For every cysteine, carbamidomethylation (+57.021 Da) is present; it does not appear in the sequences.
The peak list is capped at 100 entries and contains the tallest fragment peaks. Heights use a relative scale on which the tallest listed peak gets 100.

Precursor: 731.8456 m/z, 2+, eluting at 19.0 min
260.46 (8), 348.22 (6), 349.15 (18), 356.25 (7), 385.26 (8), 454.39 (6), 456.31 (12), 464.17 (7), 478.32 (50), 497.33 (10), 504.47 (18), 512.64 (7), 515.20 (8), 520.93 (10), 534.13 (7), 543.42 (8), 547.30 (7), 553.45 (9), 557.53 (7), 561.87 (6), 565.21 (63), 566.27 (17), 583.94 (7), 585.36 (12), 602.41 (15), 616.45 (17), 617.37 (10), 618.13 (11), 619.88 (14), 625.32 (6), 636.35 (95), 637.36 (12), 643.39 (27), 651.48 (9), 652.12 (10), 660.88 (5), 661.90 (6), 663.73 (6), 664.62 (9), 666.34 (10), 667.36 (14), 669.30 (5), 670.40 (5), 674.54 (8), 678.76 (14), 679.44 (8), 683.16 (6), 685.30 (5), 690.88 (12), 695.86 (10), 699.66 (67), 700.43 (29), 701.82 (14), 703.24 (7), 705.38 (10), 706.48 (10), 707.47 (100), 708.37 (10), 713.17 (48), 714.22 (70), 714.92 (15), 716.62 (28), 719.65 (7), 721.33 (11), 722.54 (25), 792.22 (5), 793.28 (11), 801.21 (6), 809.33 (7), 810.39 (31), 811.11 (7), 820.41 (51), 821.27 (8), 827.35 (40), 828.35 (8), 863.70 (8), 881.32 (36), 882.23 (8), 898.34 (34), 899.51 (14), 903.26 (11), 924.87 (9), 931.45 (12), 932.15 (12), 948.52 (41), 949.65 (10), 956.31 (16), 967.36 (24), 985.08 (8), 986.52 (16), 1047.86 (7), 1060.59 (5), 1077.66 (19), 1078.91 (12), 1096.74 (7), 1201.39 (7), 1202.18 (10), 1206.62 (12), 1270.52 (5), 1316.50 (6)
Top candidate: AANEEQLAASESSR
Probability: 0.99
Theoretical neutral mass: 1461.6696 Da | Explained intensity: 46% | Cleavages seen: 11 of 13 | From protein: C2 domain-containing protein (Tb04.29M18.770, Q583I5) | Observed mass: 1461.677 Da | Residues the ladder does not order: S13-R14
Fragment assignments: 349.15 (y3), 478.32 (y4), 497.33 (b5-H2O), 515.20 (b5), 547.30 (y5-H2O), 565.21 (y5), 566.27 (y5 M+1), 625.32 (b6-H2O), 636.35 (y6), 637.36 (y6 M+1), 643.39 (b6), 660.88 (y12++), 707.47 (y7), 708.37 (y7 M+1), 809.33 (b8-H2O), 810.39 (b8-NH3), 820.41 (y8), 821.27 (y8 M+1), 827.35 (b8), 828.35 (b8 M+1), 898.34 (b9), 899.51 (b9 M+1), 931.45 (y9-NH3), 948.52 (y9), 949.65 (y9 M+1), 967.36 (b10-H2O), 1060.59 (y10-NH3), 1077.66 (y10), 1201.39 (b12), 1206.62 (y11), 1270.52 (b13-H2O)

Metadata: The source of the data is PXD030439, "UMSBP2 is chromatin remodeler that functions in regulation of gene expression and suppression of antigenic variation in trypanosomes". Organism(s): Trypanosoma brucei. Sample conditions: material: cell lysate; treatment: affinity pull-down with TbUMSBP2 bait; extract: high-salt eluate, SDS-PAGE gel band, tryptic digest. Digestion was done with trypsin. Instrument: LTQ Orbitrap, CID. Expect fragment mass errors of up to 0.5 m/z.